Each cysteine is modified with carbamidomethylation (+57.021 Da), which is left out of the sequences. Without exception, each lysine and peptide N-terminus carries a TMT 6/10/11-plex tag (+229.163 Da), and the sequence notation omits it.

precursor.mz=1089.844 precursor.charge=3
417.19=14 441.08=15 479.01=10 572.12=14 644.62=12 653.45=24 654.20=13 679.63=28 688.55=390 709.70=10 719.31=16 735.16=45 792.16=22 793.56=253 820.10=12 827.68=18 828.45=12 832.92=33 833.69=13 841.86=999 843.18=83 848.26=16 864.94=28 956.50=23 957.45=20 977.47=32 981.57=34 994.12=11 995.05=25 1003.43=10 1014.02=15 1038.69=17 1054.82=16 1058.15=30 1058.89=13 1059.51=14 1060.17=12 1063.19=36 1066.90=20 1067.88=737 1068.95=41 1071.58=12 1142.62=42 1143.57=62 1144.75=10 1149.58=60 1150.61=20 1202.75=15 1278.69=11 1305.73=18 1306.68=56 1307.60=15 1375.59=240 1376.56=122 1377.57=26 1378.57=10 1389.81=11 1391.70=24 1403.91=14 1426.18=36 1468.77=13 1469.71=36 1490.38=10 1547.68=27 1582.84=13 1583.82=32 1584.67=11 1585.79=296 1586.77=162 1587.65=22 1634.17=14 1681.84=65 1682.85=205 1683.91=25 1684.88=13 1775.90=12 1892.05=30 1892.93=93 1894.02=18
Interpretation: LLN(deam)QEEGEYYNVPIPEGDEEGNMELR 0.60; LLNQ(deam)EEGEYYNVPIPEGDEEGNMELR 0.20; LLNQEEGEYYN(deam)VPIPEGDEEGNMELR 0.10
Same sequence; the site is what is uncertain.
Protein match: Protein kinase C alpha type (PRKCA, P17252)
Neutral mass: 3266.510 Da
Peak identities under the best match: 688.55 -> y12^2 | 793.56 -> y14^2 | 841.86 -> b12^2 | 843.18 -> y15^2 | 977.47 -> y8 | 981.57 -> y17^2 | 1063.19 -> y18^2 | 1143.57 -> b8 | 1144.75 -> b8 iso1 | 1149.58 -> y10 | 1150.61 -> y10 iso1 | 1306.68 -> b9 | 1307.60 -> b9 iso1 | 1375.59 -> y12 | 1376.56 -> y12 iso1 | 1426.18 -> b23^2 | 1469.71 -> b10 | 1583.82 -> b11 | 1584.67 -> b11 iso1 | 1585.79 -> y14 | 1586.77 -> y14 iso1 | 1682.85 -> b12 | 1683.91 -> b12 iso1 | 1892.93 -> b14 | 1894.02 -> b14 iso1

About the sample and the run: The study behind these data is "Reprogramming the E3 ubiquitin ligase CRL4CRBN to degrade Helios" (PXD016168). The sample comes from Homo sapiens. Digestion of the proteins employed trypsin. Tandem mass spectra were obtained on Orbitrap Fusion Lumos by means of CID fragmentation. Fragments were measured at unit resolution, so match them within 0.5 m/z.